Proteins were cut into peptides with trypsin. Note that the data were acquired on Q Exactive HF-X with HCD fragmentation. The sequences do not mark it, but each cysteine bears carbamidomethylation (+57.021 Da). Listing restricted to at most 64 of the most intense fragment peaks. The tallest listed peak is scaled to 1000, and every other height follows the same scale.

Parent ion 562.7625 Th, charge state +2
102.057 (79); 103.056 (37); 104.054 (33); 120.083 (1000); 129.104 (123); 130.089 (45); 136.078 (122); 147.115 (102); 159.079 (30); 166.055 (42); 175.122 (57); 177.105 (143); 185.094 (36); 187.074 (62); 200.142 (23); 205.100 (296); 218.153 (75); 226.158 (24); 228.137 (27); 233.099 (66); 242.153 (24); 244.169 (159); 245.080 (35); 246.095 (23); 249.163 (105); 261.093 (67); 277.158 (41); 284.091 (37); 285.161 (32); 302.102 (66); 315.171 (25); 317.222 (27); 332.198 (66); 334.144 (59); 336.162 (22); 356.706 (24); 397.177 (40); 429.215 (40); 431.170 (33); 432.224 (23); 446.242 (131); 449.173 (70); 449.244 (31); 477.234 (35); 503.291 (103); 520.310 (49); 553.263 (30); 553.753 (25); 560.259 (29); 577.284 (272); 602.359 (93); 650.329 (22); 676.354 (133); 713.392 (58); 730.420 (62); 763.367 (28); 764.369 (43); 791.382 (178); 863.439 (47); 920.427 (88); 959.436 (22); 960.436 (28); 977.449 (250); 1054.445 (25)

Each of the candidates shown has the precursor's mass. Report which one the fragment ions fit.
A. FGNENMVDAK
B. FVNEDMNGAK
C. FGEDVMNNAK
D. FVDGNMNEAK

Candidate C: FGEDVMNNAK. Matched fragment ions of the b and y series: 5 for A, 3 for B, 12 for C and 3 for D.

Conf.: 99%
Ions assigned: 102.06: immonium E; 104.05: immonium M; 120.08: immonium F; 129.10: y1-H2O+; 130.09: y1-NH3+; 147.12: y1+; 159.08: int(GE-CO); 177.11: a2+; 187.07: int(GE); 200.14: y2-H2O+; 205.10: b2+; 218.15: y2+; 245.08: int(ED); 246.10: int(MN); 284.09: int(GED-H2O); 302.10: int(GED); 315.17: y3-NH3+; 332.20: y3+; 334.14: b3+; 429.22: y4-NH3+; 446.24: y4+; 449.17: b4+; 553.75: precursor-H2O++; 560.26: y5-NH3+; 577.28: y5+; 676.35: y6+; 791.38: y7+; 920.43: y8+; 959.44: y9-H2O+; 977.45: y9+